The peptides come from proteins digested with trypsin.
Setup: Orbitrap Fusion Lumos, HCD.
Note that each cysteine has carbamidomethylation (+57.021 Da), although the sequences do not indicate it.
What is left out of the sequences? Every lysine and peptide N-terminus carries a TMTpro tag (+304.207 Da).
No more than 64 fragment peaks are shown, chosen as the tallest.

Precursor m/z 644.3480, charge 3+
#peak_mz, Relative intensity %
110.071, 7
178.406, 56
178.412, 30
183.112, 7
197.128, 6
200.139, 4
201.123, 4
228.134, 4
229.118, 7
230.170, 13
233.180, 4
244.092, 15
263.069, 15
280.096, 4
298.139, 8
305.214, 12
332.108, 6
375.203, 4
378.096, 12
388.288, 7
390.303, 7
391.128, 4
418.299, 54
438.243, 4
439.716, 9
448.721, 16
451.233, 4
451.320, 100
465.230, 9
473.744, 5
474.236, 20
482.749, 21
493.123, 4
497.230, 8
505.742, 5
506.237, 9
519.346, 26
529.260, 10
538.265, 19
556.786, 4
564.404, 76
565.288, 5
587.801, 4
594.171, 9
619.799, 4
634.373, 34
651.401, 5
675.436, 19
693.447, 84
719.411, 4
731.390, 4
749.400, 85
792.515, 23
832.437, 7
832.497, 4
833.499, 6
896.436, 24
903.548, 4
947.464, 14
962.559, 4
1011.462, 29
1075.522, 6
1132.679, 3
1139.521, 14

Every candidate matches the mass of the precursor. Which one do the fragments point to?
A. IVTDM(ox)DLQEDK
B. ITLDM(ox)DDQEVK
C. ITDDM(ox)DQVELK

ITDDM(ox)DQVELK, listed as C. Matches among the b and y ions: 2 for A, 3 for B and 11 for C.

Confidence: 99%
Explained peaks: y_1 = 451.32, b_4 = 749.40, y_3 = 693.45, y_2 = 564.40, b_1 = 418.30, b_3 = 634.37, b_6 = 1011.46, b_2 = 519.35, b_5 = 896.44, y_4 = 792.52, y_3-18 = 675.44, internal-DM(ox) = 263.07, internal-DQ = 244.09, b_7 = 1139.52, b_6-64 = 947.46, whole tag = 305.21, internal-DDM(ox) = 378.10, a_1 = 390.30, b_5-64 = 832.44, internal-VE = 229.12, b_7-64 = 1075.52, internal-TDD = 332.11, internal-DDM(ox)D = 493.12, y_5-17 = 903.55, internal-VE-28 = 201.12, internal-M(ox)DQ = 391.13, internal-QV = 228.13, b_4-18 = 731.39, internal-QV-28 = 200.14